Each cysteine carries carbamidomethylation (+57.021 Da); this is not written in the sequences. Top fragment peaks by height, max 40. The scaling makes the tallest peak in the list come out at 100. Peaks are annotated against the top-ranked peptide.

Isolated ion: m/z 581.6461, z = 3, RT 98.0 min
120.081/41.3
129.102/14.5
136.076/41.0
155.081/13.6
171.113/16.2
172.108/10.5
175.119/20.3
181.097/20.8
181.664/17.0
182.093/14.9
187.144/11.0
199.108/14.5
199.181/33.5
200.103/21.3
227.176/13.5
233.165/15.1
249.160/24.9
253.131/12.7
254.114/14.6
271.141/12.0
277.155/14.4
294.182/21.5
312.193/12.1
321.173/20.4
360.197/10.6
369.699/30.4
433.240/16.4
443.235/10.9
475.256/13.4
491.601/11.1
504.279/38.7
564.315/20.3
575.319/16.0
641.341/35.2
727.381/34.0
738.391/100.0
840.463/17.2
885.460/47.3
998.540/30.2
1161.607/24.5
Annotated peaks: 738.391 [y8], 885.460 [y9], 120.081 [immonium F], 136.076 [immonium Y], 504.279 [y6], 641.341 [y7], 727.381 [b7-H2O], 369.699 [y8++], 998.540 [y10], 249.160 [internal LY-CO], 1161.607 [y11], 294.182 [internal PTL-H2O], 200.103 [b2], 181.097 [internal PT-H2O], 321.173 [y7++], 564.315 [b6-H2O], 840.463 [b8-H2O], 433.240 [y5], 171.113 [internal PT-CO], 182.093 [b2-H2O], 254.114 [b3-NH3], 199.108 [internal PT], 129.102 [y1-H2O], 277.155 [internal LY], 475.256 [internal PTLY], 253.131 [b3-H2O], 312.193 [internal PTL], 271.141 [b3], 491.601 [y14+++], 443.235 [y9++], 172.108 [a2]
Best candidate: QAAPTLYIFPHAGGTAK
P(correct): 99%
Molecular formula: C81H123N21O22; Calculated monoisotopic mass: 1741.9152 Da; Backbone bonds with an ion: 9 of 16; Protein: Thioesterase TesA (tesA, P9WQD5); Residues: 26-42; Organism: Mycobacterium tuberculosis; Neutral mass: 1741.916 Da

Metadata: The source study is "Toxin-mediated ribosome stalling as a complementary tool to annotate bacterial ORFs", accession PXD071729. Sample source (organism): Mycobacterium tuberculosis H37Rv. Enzyme used for proteolysis: trypsin. Instrument = Orbitrap Eclipse.